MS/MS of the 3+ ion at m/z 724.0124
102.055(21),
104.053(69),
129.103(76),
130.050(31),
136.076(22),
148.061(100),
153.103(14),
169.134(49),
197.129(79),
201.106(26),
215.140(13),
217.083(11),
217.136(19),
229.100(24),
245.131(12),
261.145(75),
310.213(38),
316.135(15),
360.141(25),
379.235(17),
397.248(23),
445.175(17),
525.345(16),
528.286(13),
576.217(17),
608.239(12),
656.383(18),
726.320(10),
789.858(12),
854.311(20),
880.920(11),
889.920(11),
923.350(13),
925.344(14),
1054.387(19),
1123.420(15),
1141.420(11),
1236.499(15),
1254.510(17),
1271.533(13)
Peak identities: 148.061 = y1; 197.129 = int(PV); 261.145 = y2; 104.053 = imm(M); 169.134 = int(PV-CO); 310.213 = int(PVI); 130.050 = y1-H2O; 201.106 = a2; 360.141 = b3; 229.100 = b2; 397.248 = int(PVIS); 136.076 = imm(Y); 102.055 = imm(E); 854.311 = b7; 217.136 = int(MI-CO); 1054.387 = b9; 576.217 = b5; 445.175 = int(PMSE); 1254.510 = b11; 1236.499 = b11-H2O; 316.135 = int(PMS); 925.344 = b8; 528.286 = int(PVISM); 789.858 = b14 2+; 245.131 = int(MI); 608.239 = int(PMSEY); 880.920 = b16-H2O 2+; 217.083 = int(SE); 889.920 = b16 2+; 1141.420 = b10
First choice: MPMSEYDAESLKPVISMIE
Match confidence: 95%
Lower-ranked matches: none found
Share of listed intensity explained: 80% | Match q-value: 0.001 | Species: Diaphorina citri | Residues the ladder does not order: M1-P2, S4-E5, Y6-D7, K12-V14, I15-S16

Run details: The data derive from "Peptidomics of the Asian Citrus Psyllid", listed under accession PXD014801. Taxon: Diaphorina citri. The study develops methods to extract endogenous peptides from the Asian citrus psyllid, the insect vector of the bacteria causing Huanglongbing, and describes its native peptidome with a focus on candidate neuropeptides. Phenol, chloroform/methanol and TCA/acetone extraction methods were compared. The spectra come from peptides that were not subjected to protease digestion. Instrument of acquisition: Orbitrap Fusion Lumos.